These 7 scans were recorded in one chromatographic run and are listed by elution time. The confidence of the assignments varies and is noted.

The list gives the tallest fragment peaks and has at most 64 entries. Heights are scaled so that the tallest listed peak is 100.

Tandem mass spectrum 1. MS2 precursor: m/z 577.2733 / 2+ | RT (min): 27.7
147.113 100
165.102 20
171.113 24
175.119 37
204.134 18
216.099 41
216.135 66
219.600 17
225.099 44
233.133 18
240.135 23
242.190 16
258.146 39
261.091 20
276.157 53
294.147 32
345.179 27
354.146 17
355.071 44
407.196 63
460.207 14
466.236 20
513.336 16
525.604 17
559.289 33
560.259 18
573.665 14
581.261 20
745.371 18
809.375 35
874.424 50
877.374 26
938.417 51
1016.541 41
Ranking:
* SKEDIDTAM[+15.9949]K 99%
Elemental formula: C46H80N12O20S
Share of listed intensity explained: 40%
Precursor neutral mass: 1152.532 Da
Peptide ends: one end was not made by the enzyme
Explained peaks:
147.113 100 y1
165.102 20 ?
171.113 24 ?
175.119 37 ?
204.134 18 ?
216.099 41 ?
216.135 66 b2
219.600 17 ?
225.099 44 ?
233.133 18 ?
240.135 23 ?
242.190 16 ?
258.146 39 ?
261.091 20 ?
276.157 53 ?
294.147 32 y2
345.179 27 b3
354.146 17 ?
355.071 44 ?
407.196 63 ?
460.207 14 b4
466.236 20 y4
513.336 16 ?
525.604 17 ?
559.289 33 ?
560.259 18 ?
573.665 14 ?
581.261 20 y5
745.371 18 y7-CH4SO
809.375 35 y7
874.424 50 y8-CH4SO
877.374 26 ?
938.417 51 y8
1016.541 41 ?

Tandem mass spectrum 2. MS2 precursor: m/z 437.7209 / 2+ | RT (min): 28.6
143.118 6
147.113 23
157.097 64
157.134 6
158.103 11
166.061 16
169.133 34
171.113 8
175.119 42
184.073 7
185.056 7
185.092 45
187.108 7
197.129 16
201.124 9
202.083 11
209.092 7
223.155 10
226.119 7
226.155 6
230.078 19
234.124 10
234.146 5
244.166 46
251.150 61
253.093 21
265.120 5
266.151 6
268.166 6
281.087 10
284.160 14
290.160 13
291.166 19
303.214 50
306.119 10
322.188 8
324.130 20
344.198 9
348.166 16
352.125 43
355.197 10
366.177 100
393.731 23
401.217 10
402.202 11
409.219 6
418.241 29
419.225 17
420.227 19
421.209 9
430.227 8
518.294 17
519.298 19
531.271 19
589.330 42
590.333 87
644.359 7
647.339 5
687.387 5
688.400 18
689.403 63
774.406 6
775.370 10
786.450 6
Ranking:
* NDITGEPK isolated at M+1 80%
Precursor neutral mass: 873.427 Da (M+1 peak)
Explained peaks:
143.118 6 ?
147.113 23 y1
157.097 64 ?
157.134 6 ?
158.103 11 ?
166.061 16 ?
169.133 34 ?
171.113 8 ?
175.119 42 ?
184.073 7 ?
185.056 7 ?
185.092 45 ?
187.108 7 ?
197.129 16 ?
201.124 9 ?
202.083 11 a2
209.092 7 ?
223.155 10 ?
226.119 7 ?
226.155 6 y2-H2O
230.078 19 b2
234.124 10 ?
234.146 5 ?
244.166 46 y2
251.150 61 ?
253.093 21 ?
265.120 5 ?
266.151 6 ?
268.166 6 ?
281.087 10 ?
284.160 14 ?
290.160 13 ?
291.166 19 ?
303.214 50 ?
306.119 10 ?
322.188 8 ?
324.130 20 ?
344.198 9 ?
348.166 16 ?
352.125 43 ?
355.197 10 y3-H2O
366.177 100 ?
393.731 23 ?
401.217 10 ?
402.202 11 ?
409.219 6 ?
418.241 29 ?
419.225 17 ?
420.227 19 ?
421.209 9 ?
430.227 8 y4
518.294 17 ?
519.298 19 ?
531.271 19 y5
589.330 42 ?
590.333 87 ?
644.359 7 y6
647.339 5 ?
687.387 5 ?
688.400 18 ?
689.403 63 ?
774.406 6 ?
775.370 10 ?
786.450 6 ?

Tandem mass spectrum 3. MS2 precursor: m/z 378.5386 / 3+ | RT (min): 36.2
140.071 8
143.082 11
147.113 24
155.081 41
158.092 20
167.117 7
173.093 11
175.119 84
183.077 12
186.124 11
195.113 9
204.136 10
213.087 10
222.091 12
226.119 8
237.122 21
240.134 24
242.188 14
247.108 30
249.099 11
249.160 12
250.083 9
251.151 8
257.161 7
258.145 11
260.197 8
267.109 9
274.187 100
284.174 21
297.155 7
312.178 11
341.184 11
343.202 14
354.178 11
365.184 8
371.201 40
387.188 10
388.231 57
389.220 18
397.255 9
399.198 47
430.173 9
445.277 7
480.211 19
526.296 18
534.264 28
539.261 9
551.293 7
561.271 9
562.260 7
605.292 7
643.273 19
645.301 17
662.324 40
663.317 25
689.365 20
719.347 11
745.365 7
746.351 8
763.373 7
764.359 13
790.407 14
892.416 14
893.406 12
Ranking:
* LKETE[-18.0106]YNVR 70%
* LKET[-18.0106]EYNVR 15%
Taxon: Rattus norvegicus
Precursor neutral mass: 1132.594 Da
Explained peaks (best match):
140.071 8 ?
143.082 11 ?
147.113 24 ?
155.081 41 ?
158.092 20 y1-NH3
167.117 7 ?
173.093 11 ?
175.119 84 y1
183.077 12 ?
186.124 11 ?
195.113 9 ?
204.136 10 ?
213.087 10 ?
222.091 12 ?
226.119 8 ?
237.122 21 ?
240.134 24 ?
242.188 14 b2
247.108 30 ?
249.099 11 ?
249.160 12 ?
250.083 9 ?
251.151 8 ?
257.161 7 y2-NH3
258.145 11 ?
260.197 8 ?
267.109 9 ?
274.187 100 y2
284.174 21 ?
297.155 7 ?
312.178 11 ?
341.184 11 ?
343.202 14 ?
354.178 11 ?
365.184 8 ?
371.201 40 y3-NH3
387.188 10 ?
388.231 57 y3
389.220 18 ?
397.255 9 ?
399.198 47 ?
430.173 9 ?
445.277 7 ?
480.211 19 ?
526.296 18 ?
534.264 28 y4-NH3
539.261 9 ?
551.293 7 y4
561.271 9 ?
562.260 7 ?
605.292 7 ?
643.273 19 ?
645.301 17 y5-NH3
662.324 40 y5
663.317 25 ?
689.365 20 ?
719.347 11 ?
745.365 7 y6-H2O
746.351 8 y6-NH3
763.373 7 y6
764.359 13 ?
790.407 14 ?
892.416 14 y7
893.406 12 ?

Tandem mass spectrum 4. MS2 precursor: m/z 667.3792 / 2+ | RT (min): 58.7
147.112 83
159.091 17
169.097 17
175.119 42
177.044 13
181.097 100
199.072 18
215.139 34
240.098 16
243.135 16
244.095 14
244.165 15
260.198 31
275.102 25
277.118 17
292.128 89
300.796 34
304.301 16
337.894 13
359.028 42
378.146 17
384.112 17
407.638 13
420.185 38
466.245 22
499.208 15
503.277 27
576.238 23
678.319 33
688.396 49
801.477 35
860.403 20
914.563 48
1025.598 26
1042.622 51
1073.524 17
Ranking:
* YQQLIK[+57.0215]ENLK 75%
Precursor neutral mass: 1332.744 Da
Explained peaks:
147.112 83 y1
159.091 17 ?
169.097 17 ?
175.119 42 ?
177.044 13 ?
181.097 100 ?
199.072 18 ?
215.139 34 ?
240.098 16 ?
243.135 16 ?
244.095 14 ?
244.165 15 ?
260.198 31 y2
275.102 25 b2-NH3
277.118 17 ?
292.128 89 b2
300.796 34 ?
304.301 16 ?
337.894 13 ?
359.028 42 ?
378.146 17 ?
384.112 17 ?
407.638 13 ?
420.185 38 b3
466.245 22 ?
499.208 15 ?
503.277 27 y4
576.238 23 ?
678.319 33 ?
688.396 49 y5
801.477 35 y6
860.403 20 ?
914.563 48 y7
1025.598 26 y8-NH3
1042.622 51 y8
1073.524 17 ?

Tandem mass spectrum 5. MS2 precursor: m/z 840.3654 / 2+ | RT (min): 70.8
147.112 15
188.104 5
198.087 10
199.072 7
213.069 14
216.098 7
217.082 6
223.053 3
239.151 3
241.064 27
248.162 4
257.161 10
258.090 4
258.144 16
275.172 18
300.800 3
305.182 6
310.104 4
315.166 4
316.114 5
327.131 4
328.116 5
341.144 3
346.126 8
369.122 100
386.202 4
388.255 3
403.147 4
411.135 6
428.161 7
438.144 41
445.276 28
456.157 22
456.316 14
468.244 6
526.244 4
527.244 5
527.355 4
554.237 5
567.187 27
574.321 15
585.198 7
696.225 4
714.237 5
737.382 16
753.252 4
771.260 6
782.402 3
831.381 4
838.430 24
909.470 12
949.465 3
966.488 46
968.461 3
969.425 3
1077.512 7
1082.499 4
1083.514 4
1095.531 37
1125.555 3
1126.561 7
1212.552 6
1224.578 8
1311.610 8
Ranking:
* C[+39.9949]PQSEEGATYEGIQK 75%
Precursor neutral mass: 1678.716 Da
Explained peaks:
147.112 15 y1
188.104 5 internal QS-CO
198.087 10 internal QS-H2O
199.072 7 internal SE-H2O
213.069 14 a2
216.098 7 internal QS
217.082 6 internal SE
223.053 3 b2-H2O
239.151 3 ?
241.064 27 b2
248.162 4 ?
257.161 10 y2-H2O
258.090 4 ?
258.144 16 y2-NH3
275.172 18 y2
300.800 3 ?
305.182 6 ?
310.104 4 ?
315.166 4 ?
316.114 5 internal EEG
327.131 4 ?
328.116 5 internal SEE-H2O
341.144 3 ?
346.126 8 internal SEE
369.122 100 b3
386.202 4 ?
388.255 3 y3
403.147 4 internal SEEG
411.135 6 ?
428.161 7 a4
438.144 41 b4-H2O
445.276 28 y4
456.157 22 b4
456.316 14 ?
468.244 6 ?
526.244 4 ?
527.244 5 ?
527.355 4 ?
554.237 5 ?
567.187 27 b5-H2O
574.321 15 y5
585.198 7 b5
696.225 4 b6-H2O
714.237 5 b6
737.382 16 y6
753.252 4 b7-H2O
771.260 6 b7
782.402 3 ?
831.381 4 ?
838.430 24 y7
909.470 12 y8
949.465 3 y9-NH3
966.488 46 y9
968.461 3 ?
969.425 3 ?
1077.512 7 y10-H2O
1082.499 4 ?
1083.514 4 ?
1095.531 37 y10
1125.555 3 ?
1126.561 7 ?
1212.552 6 ?
1224.578 8 y11
1311.610 8 y12

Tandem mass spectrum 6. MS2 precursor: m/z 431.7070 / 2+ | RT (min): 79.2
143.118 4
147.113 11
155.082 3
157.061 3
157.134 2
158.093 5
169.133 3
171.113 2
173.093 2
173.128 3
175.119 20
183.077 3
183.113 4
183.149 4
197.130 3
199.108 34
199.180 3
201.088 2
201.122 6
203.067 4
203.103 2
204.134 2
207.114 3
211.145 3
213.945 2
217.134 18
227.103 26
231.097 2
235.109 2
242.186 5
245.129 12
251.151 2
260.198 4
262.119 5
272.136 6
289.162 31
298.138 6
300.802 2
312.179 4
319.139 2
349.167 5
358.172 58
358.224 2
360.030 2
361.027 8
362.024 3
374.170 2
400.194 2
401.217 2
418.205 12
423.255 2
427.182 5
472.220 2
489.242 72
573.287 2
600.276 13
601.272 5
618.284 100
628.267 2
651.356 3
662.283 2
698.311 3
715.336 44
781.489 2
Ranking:
* FPEAENR 99%
Elemental formula: C37H55N11O13
Share of listed intensity explained: 79%
Taxon: Rattus norvegicus
Precursor neutral mass: 861.399 Da
Peptide ends: one end was not made by the enzyme
Explained peaks:
143.118 4 ?
147.113 11 ?
155.082 3 ?
157.061 3 ?
157.134 2 ?
158.093 5 y1-NH3
169.133 3 ?
171.113 2 ?
173.093 2 internal EA-CO
173.128 3 ?
175.119 20 y1
183.077 3 internal EA-H2O
183.113 4 ?
183.149 4 ?
197.130 3 ?
199.108 34 internal PE-CO
199.180 3 ?
201.088 2 internal EA
201.122 6 ?
203.067 4 ?
203.103 2 ?
204.134 2 ?
207.114 3 ?
211.145 3 ?
213.945 2 ?
217.134 18 a2
227.103 26 internal PE
231.097 2 ?
235.109 2 ?
242.186 5 ?
245.129 12 b2
251.151 2 ?
260.198 4 ?
262.119 5 ?
272.136 6 y2-NH3
289.162 31 y2
298.138 6 internal PEA
300.802 2 ?
312.179 4 ?
319.139 2 ?
349.167 5 y6-H2O²⁺
358.172 58 y6²⁺
358.224 2 ?
360.030 2 ?
361.027 8 ?
362.024 3 ?
374.170 2 b3
400.194 2 y3-H2O
401.217 2 ?
418.205 12 y3
423.255 2 ?
427.182 5 internal PEAE
472.220 2 ?
489.242 72 y4
573.287 2 ?
600.276 13 y5-H2O
601.272 5 ?
618.284 100 y5
628.267 2 ?
651.356 3 ?
662.283 2 ?
698.311 3 y6-NH3
715.336 44 y6
781.489 2 ?

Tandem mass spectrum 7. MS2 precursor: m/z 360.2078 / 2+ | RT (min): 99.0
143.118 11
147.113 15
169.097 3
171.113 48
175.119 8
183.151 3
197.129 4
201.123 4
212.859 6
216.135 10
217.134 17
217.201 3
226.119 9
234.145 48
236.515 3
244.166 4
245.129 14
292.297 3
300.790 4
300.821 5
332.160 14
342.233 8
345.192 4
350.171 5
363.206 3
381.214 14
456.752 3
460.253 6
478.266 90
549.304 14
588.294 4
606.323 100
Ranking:
* IGAPFSK 99%
Elemental formula: C34H54N8O9
Share of listed intensity explained: 86%
Taxon: Rattus norvegicus
Precursor neutral mass: 718.401 Da
Peptide ends: one end was not made by the enzyme
Explained peaks:
143.118 11 a2
147.113 15 y1
169.097 3 internal AP
171.113 48 b2
175.119 8 ?
183.151 3 ?
197.129 4 ?
201.123 4 ?
212.859 6 ?
216.135 10 y2-H2O
217.134 17 internal PF-CO
217.201 3 ?
226.119 9 internal GAP
234.145 48 y2
236.515 3 ?
244.166 4 ?
245.129 14 internal PF
292.297 3 ?
300.790 4 ?
300.821 5 ?
332.160 14 internal PFS
342.233 8 ?
345.192 4 ?
350.171 5 ?
363.206 3 y3-H2O
381.214 14 y3
456.752 3 ?
460.253 6 y4-H2O
478.266 90 y4
549.304 14 y5
588.294 4 ?
606.323 100 y6

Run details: Derived from Rattus norvegicus. The sample: strain: Sprague-Dawley; material: liver; treatment: disulfiram; dose: 100 mg/kg body weight; medium: standard diet; time: 12 weeks. Enzyme: trypsin. Recorded with HCD fragmentation (instrument: Q Exactive).